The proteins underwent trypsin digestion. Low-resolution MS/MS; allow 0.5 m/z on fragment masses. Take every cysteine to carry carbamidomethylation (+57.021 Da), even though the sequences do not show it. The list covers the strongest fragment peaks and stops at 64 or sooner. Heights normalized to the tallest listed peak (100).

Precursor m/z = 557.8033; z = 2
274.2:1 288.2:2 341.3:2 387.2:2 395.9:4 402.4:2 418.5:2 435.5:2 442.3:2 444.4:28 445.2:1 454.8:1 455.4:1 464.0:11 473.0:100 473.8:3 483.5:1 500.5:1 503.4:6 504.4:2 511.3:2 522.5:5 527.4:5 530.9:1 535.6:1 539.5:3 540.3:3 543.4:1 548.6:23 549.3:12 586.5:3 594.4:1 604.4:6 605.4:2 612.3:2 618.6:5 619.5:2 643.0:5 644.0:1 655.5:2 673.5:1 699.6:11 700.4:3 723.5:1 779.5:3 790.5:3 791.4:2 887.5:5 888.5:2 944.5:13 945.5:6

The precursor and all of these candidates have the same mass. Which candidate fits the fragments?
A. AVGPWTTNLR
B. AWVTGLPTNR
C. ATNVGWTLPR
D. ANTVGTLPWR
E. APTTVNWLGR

Answer: A
b and y ions matched: 13 for A, 1 for B, 1 for C, 1 for D and 3 for E.

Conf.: near certain
Labelled peaks: y6^2 at 395.9, y3 at 402.4, y7^2 at 444.4, y8-H2O^2 at 464.0, y8^2 at 473.0, y4 at 503.4, y4+i at 504.4, b5 at 511.3, y9^2 at 522.5, precursor-H2O^2 at 548.6, y5-H2O at 586.5, y5 at 604.4, y5+i at 605.4, y6 at 790.5, y6+i at 791.4, y7 at 887.5, y7+i at 888.5, y8 at 944.5, y8+i at 945.5